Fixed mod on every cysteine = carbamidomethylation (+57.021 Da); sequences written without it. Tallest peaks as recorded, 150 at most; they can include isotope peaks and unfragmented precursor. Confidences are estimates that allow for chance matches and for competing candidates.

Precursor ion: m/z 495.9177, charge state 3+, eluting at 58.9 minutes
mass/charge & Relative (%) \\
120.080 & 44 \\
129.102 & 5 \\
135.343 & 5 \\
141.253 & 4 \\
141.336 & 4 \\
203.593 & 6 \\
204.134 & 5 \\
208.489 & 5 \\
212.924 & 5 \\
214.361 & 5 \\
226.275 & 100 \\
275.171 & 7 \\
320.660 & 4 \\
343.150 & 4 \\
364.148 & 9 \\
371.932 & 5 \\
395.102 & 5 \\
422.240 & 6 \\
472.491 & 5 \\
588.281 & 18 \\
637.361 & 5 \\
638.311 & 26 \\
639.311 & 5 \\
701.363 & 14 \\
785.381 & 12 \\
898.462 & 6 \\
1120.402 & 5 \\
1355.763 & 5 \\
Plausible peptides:
1. KPM[Oxidation]SQIFSEFAGK: 0.99
Modifications: oxidation on M3; Chemical formula: C67H104N16O20S; Monoisotopic mass: 1484.7334 Da; Error: -1.4 ppm; Share of listed intensity explained: 49%; Bond coverage: 6 of 12; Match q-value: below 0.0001; Species: Chlamydomonas reinhardtii; Measured neutral mass: 1484.731 Da; Order taken from the database: K1-Q5, S8-E9, G12-K13
Explained peaks: imm(F) (120.080), y1-H2O (129.102), y2 (204.134), y3 (275.171), internal FSE (364.148), y4 (422.240), b5 (588.281), b6-CH4SO (637.361), y6 (638.311), y6 M+1 (639.311), b6 (701.363), y7 (785.381), y8 (898.462)

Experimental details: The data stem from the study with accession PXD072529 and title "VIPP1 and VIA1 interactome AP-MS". The study covers Synechocystis sp. PCC 6803 and Chlamydomonas reinhardtii. Recorded for this sample: extract: co-immunoprecipitation eluate, in-gel trypsin digest. Proteins were subjected to digestion with trypsin. Fragmentation: HCD.